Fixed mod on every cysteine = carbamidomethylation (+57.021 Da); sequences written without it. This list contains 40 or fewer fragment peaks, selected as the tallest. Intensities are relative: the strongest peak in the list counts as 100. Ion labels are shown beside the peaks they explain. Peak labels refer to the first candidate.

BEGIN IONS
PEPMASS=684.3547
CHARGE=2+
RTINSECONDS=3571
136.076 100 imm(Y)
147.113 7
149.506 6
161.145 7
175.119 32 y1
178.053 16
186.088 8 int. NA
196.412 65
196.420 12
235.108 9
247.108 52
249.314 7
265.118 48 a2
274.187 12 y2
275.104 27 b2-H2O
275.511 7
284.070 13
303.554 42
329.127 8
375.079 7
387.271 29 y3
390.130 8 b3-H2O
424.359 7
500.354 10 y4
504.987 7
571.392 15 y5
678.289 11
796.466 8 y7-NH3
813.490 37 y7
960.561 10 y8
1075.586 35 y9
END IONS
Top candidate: EYDFQNALIVR [0.99]
PTMs: none; Molecular formula: C62H94N16O19; Precursor mass error: +4.9 ppm; Intensity explained: 57%; Backbone bonds with an ion: 8 of 10; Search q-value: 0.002; Peptide ends: one end was not made by the enzyme; Order not shown by the fragments: E1-Y2, Q5-N6

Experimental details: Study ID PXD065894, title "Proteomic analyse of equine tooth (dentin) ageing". The biological source of the sample is Equus caballus. Sample conditions: material: dentin. Proteins were cut into peptides with trypsin. Instrument = Q Exactive HF.